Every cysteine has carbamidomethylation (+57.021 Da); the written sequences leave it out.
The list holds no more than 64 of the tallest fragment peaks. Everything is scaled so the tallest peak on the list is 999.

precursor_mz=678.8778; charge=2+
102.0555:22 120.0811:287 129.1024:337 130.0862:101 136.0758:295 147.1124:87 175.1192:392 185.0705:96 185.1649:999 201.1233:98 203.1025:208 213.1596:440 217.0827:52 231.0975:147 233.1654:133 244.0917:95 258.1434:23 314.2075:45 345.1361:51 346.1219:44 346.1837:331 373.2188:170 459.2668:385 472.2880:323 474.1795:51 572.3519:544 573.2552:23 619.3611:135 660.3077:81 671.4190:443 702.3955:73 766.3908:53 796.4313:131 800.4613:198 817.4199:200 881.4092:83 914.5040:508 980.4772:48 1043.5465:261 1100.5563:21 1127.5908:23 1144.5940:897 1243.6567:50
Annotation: 102.0555 is E immonium, 175.1192 is y1, 185.1649 is a2, 201.1233 is int. VT, 203.1025 is int. TE-CO, 213.1596 is b2, 231.0975 is int. TE, 244.0917 is int. EN, 314.2075 is b3, 346.1837 is y3, 459.2668 is y4, 474.1795 is int. TENE, 572.3519 is y5, 671.4190 is y6, 800.4613 is y7, 914.5040 is y8, 1043.5465 is y9, 1144.5940 is y10, 1243.6567 is y11
Assignment: IVTENEVILGNR
Certainty: confident, 99%
Mods: none
Calculated mass: 1355.7409 Da
Mass error: +0.1 ppm
Explained intensity: 68%
Bonds covered: 10 of 11
Protein: tyrosine--tRNA ligase (LMXM_14_1370, E9APY5)
Position in protein: 454-465
Measured neutral mass: 1355.741 Da
Stretches of unproven order: G10-N11

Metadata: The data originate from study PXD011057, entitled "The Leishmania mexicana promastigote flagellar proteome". Sample species: Leishmania mexicana MHOM/GT/2001/U1103. Calcium shock and shearing, sucrose gradient centrifugation, 1% octylglucoside soluble/insoluble split; SDS-PAGE lanes cut into eight gel slices, TCEP/iodoacetamide, PNGase F deglycosylation, trypsin digestion, C18 desalting; Ultimate 3000 RSLCnano coupled to Q Exactive Orbitrap. Conditions of this sample: run type: fraction series; time: promastigote stage; material: deflagellated cell bodies; extract: detergent-soluble (1% octylglucoside supernatant); fraction: gel slice 3. Protein digestion was performed with trypsin. Instrument for these spectra: Q Exactive.